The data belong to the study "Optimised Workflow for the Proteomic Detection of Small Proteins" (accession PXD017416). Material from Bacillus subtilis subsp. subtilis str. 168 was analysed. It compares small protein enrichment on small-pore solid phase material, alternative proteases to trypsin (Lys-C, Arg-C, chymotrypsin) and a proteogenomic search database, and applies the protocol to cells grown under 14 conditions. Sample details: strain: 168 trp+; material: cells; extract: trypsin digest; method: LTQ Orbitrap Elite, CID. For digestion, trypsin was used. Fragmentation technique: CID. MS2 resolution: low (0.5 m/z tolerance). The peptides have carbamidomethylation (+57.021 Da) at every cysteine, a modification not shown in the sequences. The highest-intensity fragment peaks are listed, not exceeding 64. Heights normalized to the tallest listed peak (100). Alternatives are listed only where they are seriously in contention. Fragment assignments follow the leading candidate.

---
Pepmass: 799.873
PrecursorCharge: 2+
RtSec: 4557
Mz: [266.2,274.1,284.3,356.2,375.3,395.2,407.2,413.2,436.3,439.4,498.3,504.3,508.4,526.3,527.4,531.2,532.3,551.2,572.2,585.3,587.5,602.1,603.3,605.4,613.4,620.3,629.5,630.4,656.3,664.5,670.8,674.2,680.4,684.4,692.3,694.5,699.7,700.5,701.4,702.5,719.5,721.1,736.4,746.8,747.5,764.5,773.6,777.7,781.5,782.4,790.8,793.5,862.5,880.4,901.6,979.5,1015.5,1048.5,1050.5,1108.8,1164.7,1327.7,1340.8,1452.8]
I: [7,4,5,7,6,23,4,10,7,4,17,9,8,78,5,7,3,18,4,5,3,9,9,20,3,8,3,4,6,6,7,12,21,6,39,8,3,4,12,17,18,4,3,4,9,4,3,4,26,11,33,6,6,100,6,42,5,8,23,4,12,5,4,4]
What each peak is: 436.3 y3 +CEK, 551.2 y4 +D, 680.4 y5 +E, 793.5 y6 +L, 880.4 y7 +S, 979.5 y8 +V, 1050.5 y9 +A, 1164.7 y10 +N, 1327.7 y11 +Y, 664.5 y11^2+, 721.1 y12^2+ +I, 764.5 y13^2+ +S, 620.3 b6, 719.5 b7 +V, 1048.5 b10 +SLE, 1452.8 b13 +DCE, 862.5 y7-18, 531.2 b5-18, 603.3 b6-17, 701.4 b7-18, 702.5 b7-17, 901.6 b9-18, 790.8 precursor-18^2+
Best candidate: ASIYNAVSLEDCEK
Certainty: very high, 99%
Alternative assignments: none found
Elemental formula: C67H107N17O26S
Bond coverage: 12 of 13
Precursor neutral mass: 1597.731 Da
Residues the ladder does not order: C12-E13